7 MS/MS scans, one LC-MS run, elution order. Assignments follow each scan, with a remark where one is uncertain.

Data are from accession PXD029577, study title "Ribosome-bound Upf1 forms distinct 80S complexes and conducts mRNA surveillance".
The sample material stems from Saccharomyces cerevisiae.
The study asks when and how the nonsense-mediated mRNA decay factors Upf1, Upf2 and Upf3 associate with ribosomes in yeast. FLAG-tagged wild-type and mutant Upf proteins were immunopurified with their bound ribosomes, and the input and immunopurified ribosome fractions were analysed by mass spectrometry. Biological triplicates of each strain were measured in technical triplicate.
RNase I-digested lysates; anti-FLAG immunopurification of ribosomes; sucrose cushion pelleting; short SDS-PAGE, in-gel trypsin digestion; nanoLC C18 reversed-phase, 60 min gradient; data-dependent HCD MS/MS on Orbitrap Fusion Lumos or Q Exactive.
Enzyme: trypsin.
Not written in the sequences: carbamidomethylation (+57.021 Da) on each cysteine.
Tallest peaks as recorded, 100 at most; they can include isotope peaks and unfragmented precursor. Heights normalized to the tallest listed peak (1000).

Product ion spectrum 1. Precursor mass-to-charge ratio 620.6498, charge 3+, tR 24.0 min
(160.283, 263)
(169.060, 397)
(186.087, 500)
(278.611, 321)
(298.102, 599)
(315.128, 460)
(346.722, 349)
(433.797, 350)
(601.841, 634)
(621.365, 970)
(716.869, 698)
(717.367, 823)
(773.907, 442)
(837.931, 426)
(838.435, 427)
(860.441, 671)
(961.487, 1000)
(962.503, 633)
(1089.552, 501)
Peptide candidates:
1. ANELDDLKTNNEDLKK [probable, 90%]
Monoisotopic mass: 1858.9272 Da | Cleavages seen: 6 of 15 | Organism: Saccharomyces cerevisiae | Order not fixed by the main ion series: A1-N2, L7-K8, N10-K16
Matched peaks:
* 169.060 = b2-NH3
* 186.087 = b2
* 298.102 = b3-NH3
* 315.128 = b3
* 601.841 = y10²⁺
* 716.869 = y12²⁺
* 717.367 = y12²⁺ M+1
* 837.931 = y14²⁺
* 838.435 = y14²⁺ M+1
* 860.441 = y7
* 961.487 = y8

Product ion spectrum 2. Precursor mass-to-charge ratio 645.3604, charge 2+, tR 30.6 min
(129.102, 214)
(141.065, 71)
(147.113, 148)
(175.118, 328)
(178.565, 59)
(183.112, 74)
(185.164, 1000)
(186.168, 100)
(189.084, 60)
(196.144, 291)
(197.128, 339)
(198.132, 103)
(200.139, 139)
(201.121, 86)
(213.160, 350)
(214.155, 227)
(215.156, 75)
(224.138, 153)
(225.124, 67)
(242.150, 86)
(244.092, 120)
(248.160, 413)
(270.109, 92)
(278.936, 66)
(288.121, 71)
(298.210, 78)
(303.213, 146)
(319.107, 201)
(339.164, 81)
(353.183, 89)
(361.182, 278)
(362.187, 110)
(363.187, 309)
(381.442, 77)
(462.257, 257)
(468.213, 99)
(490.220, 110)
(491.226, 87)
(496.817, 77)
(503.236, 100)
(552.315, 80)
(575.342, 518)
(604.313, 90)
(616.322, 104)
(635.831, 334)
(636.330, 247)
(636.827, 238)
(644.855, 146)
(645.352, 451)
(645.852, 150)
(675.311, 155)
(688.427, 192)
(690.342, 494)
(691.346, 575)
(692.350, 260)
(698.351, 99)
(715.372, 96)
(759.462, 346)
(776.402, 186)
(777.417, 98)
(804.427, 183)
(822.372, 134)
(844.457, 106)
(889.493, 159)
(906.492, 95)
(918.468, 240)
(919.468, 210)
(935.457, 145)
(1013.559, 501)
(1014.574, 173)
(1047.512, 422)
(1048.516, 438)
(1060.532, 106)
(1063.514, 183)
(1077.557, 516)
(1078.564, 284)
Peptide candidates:
1. IVGNM[+15.9949]AILVDTK [confident, 99%]
Monoisotopic mass: 1288.7061 Da | Cleavages seen: 9 of 11 | Organism: Saccharomyces cerevisiae | Order not fixed by the main ion series: I1-V2, G3-N4
Matched peaks:
* 129.102 = y1-H2O
* 147.113 = y1
* 185.164 = a2
* 186.168 = a2 M+1
* 213.160 = b2
* 248.160 = y2
* 298.210 = internal AIL
* 319.107 = internal GNM[+15.9949]
* 363.187 = y3
* 462.257 = y4
* 575.342 = y5
* 688.427 = y6
* 698.351 = b7-NH3
* 715.372 = b7
* 759.462 = y7
* 906.492 = y8
* 1013.559 = y10-CH4SO
* 1060.532 = y10-NH3
* 1077.557 = y10
* 1078.564 = y10 M+1

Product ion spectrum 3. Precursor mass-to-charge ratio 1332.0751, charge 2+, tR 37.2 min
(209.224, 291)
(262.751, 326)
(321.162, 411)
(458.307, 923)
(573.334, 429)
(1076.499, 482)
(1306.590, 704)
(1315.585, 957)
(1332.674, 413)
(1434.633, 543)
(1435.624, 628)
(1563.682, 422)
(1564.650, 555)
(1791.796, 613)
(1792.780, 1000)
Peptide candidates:
1. ANGAEENSVDLEETEEEEDDGLIR [possible, 60%]
2. anything else [possible, 40%]
Matched peaks:
* 458.307 = y4
* 573.334 = y5
* 1434.633 = y12
* 1435.624 = y12 M+1
* 1563.682 = y13
* 1791.796 = y15

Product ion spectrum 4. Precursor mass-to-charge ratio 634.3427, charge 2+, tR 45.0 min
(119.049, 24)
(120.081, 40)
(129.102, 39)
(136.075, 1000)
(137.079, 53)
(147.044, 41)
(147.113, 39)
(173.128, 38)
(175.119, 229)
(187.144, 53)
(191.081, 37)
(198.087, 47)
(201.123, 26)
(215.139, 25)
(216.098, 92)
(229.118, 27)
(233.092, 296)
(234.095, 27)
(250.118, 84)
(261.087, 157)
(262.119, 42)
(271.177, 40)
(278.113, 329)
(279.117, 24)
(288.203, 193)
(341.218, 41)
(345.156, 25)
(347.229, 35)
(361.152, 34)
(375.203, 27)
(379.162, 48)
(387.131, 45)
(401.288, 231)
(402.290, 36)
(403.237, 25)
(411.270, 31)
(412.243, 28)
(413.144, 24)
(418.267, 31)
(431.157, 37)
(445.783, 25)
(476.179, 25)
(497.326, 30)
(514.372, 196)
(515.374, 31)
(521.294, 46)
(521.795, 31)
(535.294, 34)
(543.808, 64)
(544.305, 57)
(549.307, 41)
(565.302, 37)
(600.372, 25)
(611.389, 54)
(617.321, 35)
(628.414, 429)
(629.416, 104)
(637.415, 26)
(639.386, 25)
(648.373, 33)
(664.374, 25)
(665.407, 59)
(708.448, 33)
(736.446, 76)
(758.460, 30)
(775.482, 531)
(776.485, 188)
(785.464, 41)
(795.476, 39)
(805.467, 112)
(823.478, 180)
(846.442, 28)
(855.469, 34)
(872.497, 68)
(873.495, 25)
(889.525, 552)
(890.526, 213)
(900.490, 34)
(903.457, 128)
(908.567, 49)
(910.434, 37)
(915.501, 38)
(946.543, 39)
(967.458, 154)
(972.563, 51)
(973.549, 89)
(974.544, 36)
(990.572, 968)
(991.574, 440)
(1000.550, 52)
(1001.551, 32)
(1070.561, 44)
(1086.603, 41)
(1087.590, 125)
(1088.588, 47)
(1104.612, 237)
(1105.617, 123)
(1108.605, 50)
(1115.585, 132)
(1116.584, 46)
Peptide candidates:
1. YNTNFNLLLR [confident, 99%]
Monoisotopic mass: 1266.6721 Da | Cleavages seen: 9 of 9 | Organism: Saccharomyces cerevisiae | Order not fixed by the main ion series: none
Matched peaks:
* 120.081 = Imm-F
* 136.075 = Imm-Y
* 137.079 = Imm-Y M+1
* 175.119 = y1
* 198.087 = internal NT-H2O
* 216.098 = internal NT
* 250.118 = a2
* 261.087 = b2-NH3
* 262.119 = internal NF
* 271.177 = y2-NH3
* 278.113 = b2
* 279.117 = b2 M+1
* 288.203 = y2
* 341.218 = internal NLL
* 361.152 = b3-H2O
* 375.203 = internal FNL
* 379.162 = b3
* 401.288 = y3
* 402.290 = y3 M+1
* 476.179 = b4-NH3
* 514.372 = y4
* 515.374 = y4 M+1
* 543.808 = y9-H2O²⁺
* 544.305 = y9-H2O²⁺ M+1
* 611.389 = y5-NH3
* 628.414 = y5
* 629.416 = y5 M+1
* 758.460 = y6-NH3
* 775.482 = y6
* 776.485 = y6 M+1
* 872.497 = y7-NH3
* 873.495 = y7-NH3 M+1
* 889.525 = y7
* 890.526 = y7 M+1
* 972.563 = y8-H2O
* 973.549 = y8-NH3
* 974.544 = y8-NH3 M+1
* 990.572 = y8
* 991.574 = y8 M+1
* 1086.603 = y9-H2O
* 1087.590 = y9-NH3
* 1088.588 = y9-NH3 M+1
* 1104.612 = y9
* 1105.617 = y9 M+1

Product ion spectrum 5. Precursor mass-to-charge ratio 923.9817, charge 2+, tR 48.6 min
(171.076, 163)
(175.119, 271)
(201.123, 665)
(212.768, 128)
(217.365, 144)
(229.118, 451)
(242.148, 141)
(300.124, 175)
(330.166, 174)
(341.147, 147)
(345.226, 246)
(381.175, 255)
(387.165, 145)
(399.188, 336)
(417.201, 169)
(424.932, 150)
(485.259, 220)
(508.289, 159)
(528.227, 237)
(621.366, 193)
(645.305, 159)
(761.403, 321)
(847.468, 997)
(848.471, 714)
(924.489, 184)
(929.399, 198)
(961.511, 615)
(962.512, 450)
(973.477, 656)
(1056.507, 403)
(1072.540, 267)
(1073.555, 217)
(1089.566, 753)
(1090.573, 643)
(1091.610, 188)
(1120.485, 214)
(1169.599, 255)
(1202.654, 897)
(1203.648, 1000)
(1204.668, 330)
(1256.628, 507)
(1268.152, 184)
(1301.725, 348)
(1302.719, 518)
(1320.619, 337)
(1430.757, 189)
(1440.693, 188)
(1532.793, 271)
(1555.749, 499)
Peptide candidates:
1. DISTEVLQNPELYGLR [confident, 99%]
Monoisotopic mass: 1845.9472 Da | Cleavages seen: 11 of 15 | Organism: Saccharomyces cerevisiae | Order not fixed by the main ion series: D1-I2, S3-T4, P10-E11, G14-L15
Matched peaks:
* 175.119 = y1
* 201.123 = a2
* 229.118 = b2
* 242.148 = internal LQ
* 330.166 = internal TEV
* 341.147 = internal NPE
* 345.226 = y3
* 399.188 = b4-H2O
* 417.201 = b4
* 508.289 = y4
* 528.227 = b5-H2O
* 621.366 = y5
* 645.305 = b6
* 847.468 = y7
* 848.471 = y7 M+1
* 961.511 = y8
* 962.512 = y8 M+1
* 1072.540 = y9-NH3
* 1089.566 = y9
* 1090.573 = y9 M+1
* 1202.654 = y10
* 1203.648 = y10 M+1
* 1301.725 = y11
* 1302.719 = y11 M+1
* 1430.757 = y12

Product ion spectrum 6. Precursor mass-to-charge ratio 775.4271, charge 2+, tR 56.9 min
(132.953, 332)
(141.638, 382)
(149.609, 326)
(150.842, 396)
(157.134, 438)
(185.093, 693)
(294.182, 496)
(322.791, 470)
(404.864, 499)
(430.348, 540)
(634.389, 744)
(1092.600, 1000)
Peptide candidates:
1. LATTATDEILNLFK [possible, 60%]
2. anything else [possible, 40%]
Matched peaks:
* 157.134 = a2
* 294.182 = y2
* 634.389 = y5
* 1092.600 = y9

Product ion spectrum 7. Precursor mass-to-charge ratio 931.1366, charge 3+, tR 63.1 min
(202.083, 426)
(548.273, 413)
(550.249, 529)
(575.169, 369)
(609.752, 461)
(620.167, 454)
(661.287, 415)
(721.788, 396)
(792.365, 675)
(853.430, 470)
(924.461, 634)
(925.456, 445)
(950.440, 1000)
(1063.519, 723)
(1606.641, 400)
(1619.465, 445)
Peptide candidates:
1. VKDLEEVINSEETEILSAIESDSNK [possible, 60%]
2. anything else [possible, 40%]
Matched peaks:
* 202.083 = internal NS
* 550.249 = y5
* 661.287 = y6-H2O
* 792.365 = y7
* 950.440 = y9
* 1063.519 = y10